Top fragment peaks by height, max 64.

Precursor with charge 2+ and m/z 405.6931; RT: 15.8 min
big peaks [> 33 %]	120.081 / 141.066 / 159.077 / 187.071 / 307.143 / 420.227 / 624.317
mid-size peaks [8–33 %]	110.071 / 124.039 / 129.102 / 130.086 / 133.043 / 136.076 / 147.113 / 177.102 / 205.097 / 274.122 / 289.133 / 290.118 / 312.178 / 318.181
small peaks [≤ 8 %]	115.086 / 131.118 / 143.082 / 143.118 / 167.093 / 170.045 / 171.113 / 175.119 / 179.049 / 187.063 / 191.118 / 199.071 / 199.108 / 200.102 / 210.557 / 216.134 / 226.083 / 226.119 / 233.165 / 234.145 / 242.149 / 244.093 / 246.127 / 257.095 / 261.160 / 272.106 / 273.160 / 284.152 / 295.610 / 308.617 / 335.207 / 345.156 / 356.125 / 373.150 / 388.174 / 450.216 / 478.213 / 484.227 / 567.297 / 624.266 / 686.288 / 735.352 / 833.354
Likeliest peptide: GEGFLC[Carbamidomethyl]K
Chance of being right: 0.99
Alternatives: none found
Molecular formula: C35H55N9O11S | Theoretical neutral mass: 809.3742 Da | Precursor mass error: -3.1 ppm | Bond coverage: 5 of 6 | Precursor neutral mass: 809.372 Da | Order not shown by the fragments: G1-E2
Peak assignments:
| m/z | ion |
|---|---|
| 120.081 | Imm-F |
| 129.102 | y1-H2O |
| 130.086 | y1-NH3 |
| 133.043 | Imm-C(cam) |
| 147.113 | y1 |
| 159.077 | a2 |
| 177.102 | GF-CO internal |
| 187.071 | b2 |
| 205.097 | GF internal |
| 226.083 | b3-H2O |
| 233.165 | FL-CO internal |
| 244.093 | b3 |
| 246.127 | LC[Carbamidomethyl]-CO internal |
| 261.160 | FL internal |
| 274.122 | LC[Carbamidomethyl] internal |
| 284.152 | y4++ |
| 289.133 | y2-H2O |
| 290.118 | y2-NH3 |
| 307.143 | y2 |
| 318.181 | GFL internal |
| 373.150 | b4-H2O |
| 420.227 | y3 |
| 478.213 | GFLC[Carbamidomethyl] internal |
| 567.297 | y4 |
| 624.317 | y5 |
| 735.352 | y6-H2O |
Likely co-fragmented peptide: AAGLAFSDGDHR, 3+, precursor 406.19. Ions: b2 143.082, y1 175.119, b3 200.102, y2 312.178, y4 484.227, y6 686.288, y7 833.354

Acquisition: Digestion of the proteins employed trypsin. The instrument in this experiment was Q Exactive.